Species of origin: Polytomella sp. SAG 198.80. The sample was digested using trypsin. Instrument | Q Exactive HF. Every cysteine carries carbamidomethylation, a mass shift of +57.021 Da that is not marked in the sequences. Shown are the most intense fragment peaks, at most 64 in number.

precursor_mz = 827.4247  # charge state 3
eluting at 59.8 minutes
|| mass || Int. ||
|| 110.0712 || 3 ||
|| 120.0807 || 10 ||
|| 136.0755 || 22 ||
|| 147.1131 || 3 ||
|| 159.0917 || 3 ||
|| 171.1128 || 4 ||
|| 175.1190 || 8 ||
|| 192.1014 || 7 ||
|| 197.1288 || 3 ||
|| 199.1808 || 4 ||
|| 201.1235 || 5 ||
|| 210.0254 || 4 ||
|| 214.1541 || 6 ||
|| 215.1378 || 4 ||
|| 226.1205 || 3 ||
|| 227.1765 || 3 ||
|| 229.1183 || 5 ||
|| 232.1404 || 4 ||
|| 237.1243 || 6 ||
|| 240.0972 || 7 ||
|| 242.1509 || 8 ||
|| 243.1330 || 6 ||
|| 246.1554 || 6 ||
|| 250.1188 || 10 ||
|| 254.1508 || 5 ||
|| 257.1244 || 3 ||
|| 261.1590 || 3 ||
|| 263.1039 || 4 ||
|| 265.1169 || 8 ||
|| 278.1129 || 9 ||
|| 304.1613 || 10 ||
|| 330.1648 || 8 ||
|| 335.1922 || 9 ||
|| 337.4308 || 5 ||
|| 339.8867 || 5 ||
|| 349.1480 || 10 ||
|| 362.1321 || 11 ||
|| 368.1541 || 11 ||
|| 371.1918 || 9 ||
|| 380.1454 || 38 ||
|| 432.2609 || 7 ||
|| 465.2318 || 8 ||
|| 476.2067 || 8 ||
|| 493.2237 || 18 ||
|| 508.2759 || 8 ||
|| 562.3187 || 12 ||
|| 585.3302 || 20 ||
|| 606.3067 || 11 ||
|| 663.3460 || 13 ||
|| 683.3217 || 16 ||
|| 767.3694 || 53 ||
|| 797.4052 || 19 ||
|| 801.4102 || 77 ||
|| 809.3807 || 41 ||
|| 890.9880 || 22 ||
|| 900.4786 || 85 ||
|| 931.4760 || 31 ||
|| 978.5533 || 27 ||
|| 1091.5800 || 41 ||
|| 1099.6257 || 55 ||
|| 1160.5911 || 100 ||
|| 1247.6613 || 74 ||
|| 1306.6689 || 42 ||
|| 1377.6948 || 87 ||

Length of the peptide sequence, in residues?
Residue count: 21.

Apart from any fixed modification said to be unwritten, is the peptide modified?
No reportable modification.

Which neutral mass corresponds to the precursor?
The expression (m/z − 1.00728) × 3 evaluates to 2479.252 Da.

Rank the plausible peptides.
YTDLIEQQLESFIVSEHLTSK - 99%

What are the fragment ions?
y(8): 900.4786
y(7): 801.4102
y(11): 1247.6613
b(3): 380.1454
immonium Y: 136.0755
y(5): 585.3302
b(4): 493.2237
b(3)-H2O: 362.1321
b(5): 606.3067
immonium F: 120.0807
internal IEQ: 371.1918
y(3): 335.1922
internal TDL: 330.1648
a(4): 465.2318
b(2): 265.1169
a(2): 237.1243
y(3)-H2O^2: 159.0917
y(1): 147.1131
immonium H: 110.0712

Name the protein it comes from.
Cilia- and flagella-associated protein 36 (PPAR00522_LOCUS13378, A0A7S0VAJ1, Polytomella parva), residues 56 to 76 (other genes whose proteins hold it: 1).

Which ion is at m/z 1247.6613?
The ion at m/z 1247.6613 is y(11), corresponding to the last 11 residues (SFIVSEHLTSK), charge 1+.